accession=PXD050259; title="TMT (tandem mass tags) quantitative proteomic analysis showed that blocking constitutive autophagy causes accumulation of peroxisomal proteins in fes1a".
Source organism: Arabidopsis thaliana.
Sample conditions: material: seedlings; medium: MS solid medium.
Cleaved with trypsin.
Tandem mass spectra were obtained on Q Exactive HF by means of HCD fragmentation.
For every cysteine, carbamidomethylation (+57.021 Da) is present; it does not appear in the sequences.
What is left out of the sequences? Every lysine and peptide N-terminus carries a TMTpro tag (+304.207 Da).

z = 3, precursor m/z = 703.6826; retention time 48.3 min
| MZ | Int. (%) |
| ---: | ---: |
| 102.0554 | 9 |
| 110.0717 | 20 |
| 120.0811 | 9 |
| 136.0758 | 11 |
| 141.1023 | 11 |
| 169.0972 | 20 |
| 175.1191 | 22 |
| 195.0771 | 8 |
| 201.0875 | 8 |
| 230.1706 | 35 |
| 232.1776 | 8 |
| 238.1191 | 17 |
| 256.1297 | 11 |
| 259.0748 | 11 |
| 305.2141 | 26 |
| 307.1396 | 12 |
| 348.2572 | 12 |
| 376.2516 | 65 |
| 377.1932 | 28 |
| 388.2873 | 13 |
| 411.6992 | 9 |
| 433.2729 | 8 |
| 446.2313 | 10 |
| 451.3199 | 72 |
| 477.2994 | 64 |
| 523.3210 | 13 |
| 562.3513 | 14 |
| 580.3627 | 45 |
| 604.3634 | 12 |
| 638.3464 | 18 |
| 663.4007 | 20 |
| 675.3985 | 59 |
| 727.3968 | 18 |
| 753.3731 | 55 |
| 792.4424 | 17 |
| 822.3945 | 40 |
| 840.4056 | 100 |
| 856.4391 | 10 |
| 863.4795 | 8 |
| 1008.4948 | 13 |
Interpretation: AFDDSPASSAEM(+15.99)EK [0.99]
Mods: oxidation on M12
Calculated mass: 2108.0229 Da
Precursor error: +1.5 ppm
Explained intensity: 66%
From protein: Serine protease SPPA, chloroplastic (SPPA, Q9C9C0)
Protein positions: 60-73
Species: Arabidopsis thaliana
Residues whose order the peaks leave open: P6-A7, S8-A10
Labelled peaks: 840.41 = b5, 451.32 = y1, 376.25 = b1, 753.37 = b4, 580.36 = y2, 822.39 = b5-H2O, 305.21 = cleaved tag, 169.10 = int(PA), 663.40 = y3-CH4SO, 638.35 = b3, 727.40 = y3, 792.44 = y4-CH4SO, 238.12 = int(SPA-H2O), 562.35 = y2-H2O, 523.32 = b2, 1008.49 = b7, 348.26 = a1, 141.10 = int(PA-CO), 256.13 = int(SPA), 856.44 = y4, 102.06 = E immonium, 120.08 = F immonium, 863.48 = y5-CH4SO, 201.09 = int(AE)